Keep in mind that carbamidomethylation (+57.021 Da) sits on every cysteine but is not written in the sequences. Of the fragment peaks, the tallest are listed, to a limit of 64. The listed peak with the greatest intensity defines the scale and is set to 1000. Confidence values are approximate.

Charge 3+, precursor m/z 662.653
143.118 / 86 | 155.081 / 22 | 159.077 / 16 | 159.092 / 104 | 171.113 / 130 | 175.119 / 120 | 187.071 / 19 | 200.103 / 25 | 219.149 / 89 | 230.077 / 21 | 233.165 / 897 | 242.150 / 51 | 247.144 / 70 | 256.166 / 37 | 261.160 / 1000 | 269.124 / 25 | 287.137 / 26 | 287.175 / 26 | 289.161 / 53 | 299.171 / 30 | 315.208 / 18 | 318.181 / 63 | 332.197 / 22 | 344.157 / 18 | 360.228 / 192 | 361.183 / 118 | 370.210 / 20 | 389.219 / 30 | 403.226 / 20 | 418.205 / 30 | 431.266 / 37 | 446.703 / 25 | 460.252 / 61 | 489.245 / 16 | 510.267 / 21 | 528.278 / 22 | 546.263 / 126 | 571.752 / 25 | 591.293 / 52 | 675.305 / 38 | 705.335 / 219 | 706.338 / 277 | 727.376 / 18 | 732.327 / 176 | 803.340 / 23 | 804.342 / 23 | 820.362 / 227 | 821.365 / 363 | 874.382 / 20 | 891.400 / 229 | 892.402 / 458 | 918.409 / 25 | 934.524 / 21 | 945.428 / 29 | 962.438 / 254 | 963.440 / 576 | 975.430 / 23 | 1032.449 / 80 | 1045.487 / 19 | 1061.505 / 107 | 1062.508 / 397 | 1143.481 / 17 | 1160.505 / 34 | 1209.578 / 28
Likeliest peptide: GAASAGLQAVQGGWGEGAEGGR, strong, 90%
Elemental formula: C82H128N28O30; Theoretical neutral mass: 1984.9351 Da; Intensity explained: 13%; Organism: Paracoccus denitrificans; Precursor neutral mass: 1984.937 Da
Peak labels:
mz,ion
159.092,Imm-W
175.119,y1
200.103,b3
269.124,b4-18
287.137,b4
289.161,y3
418.205,y4
489.245,y5
510.267,b7-18
528.278,b7
546.263,y6
571.752,y12-18^2+
675.305,y7
727.376,b9
732.327,y8
918.409,y9
975.430,y10
1032.449,y11
1143.481,y12-17
1160.505,y12

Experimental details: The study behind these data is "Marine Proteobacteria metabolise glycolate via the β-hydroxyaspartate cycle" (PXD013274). organism=Paracoccus denitrificans PD1222. Recorded for this sample: strain: PD1222; material: cells; time: mid-exponential phase; extract: SDS lysate, tryptic peptides (SP3). For digestion, trypsin was used. Instrument for these spectra: Q Exactive.